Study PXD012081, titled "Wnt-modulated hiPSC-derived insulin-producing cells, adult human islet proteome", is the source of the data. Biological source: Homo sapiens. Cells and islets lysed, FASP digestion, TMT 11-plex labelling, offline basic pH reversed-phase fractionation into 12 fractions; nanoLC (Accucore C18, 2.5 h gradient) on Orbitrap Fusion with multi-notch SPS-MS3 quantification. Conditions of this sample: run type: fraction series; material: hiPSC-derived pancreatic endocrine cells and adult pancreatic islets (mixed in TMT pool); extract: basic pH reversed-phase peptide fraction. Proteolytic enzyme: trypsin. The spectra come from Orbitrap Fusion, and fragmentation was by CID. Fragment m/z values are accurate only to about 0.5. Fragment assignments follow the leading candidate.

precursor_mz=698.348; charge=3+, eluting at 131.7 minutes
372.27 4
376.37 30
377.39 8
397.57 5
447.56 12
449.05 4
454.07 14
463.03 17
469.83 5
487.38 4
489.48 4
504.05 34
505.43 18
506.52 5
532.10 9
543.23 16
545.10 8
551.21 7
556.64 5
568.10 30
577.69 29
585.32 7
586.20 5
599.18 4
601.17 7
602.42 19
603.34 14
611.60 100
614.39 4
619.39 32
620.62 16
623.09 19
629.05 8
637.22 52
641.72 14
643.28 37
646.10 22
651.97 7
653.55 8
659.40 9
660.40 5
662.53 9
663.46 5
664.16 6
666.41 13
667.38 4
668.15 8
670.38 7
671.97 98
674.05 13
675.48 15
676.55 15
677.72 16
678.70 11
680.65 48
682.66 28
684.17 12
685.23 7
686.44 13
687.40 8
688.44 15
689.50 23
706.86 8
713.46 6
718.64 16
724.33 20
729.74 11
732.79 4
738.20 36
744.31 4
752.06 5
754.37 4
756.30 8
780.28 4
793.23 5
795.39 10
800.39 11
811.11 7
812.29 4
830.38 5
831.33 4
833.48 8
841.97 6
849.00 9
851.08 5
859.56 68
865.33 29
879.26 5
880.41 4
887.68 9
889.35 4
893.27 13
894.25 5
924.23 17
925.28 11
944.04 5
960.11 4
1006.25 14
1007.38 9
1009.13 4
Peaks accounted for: 376.37 [y(1)], 377.39 [y(1) isotope], 463.03 [b(6) 2+], 505.43 [y(2) or y(6) 2+], 602.42 [y(3)-NH3], 619.39 [y(3)], 623.09 [b(8) 2+], 688.44 [b(9) 2+], 718.64 [y(4)], 724.33 [b(4)], 738.20 [b(10) 2+], 859.56 [b(12) 2+]
Possible identities: {"[TMT6plex]-AYLM[Oxidation]SIC[Carbamidomethyl]C[Carbamidomethyl]MVNEK[TMT6plex]": "fairly high"}
Modified residues: a TMT 6/10/11-plex tag on the N-terminus, oxidation on M4, carbamidomethylation on C7, carbamidomethylation on C8 and a TMT 6/10/11-plex tag on K13
Explained intensity: 21%
Bond coverage: 6 of 12
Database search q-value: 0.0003
From protein: RNA helicase aquarius (AQR, O60306)
Taxon: Homo sapiens
Measured neutral mass: 2092.022 Da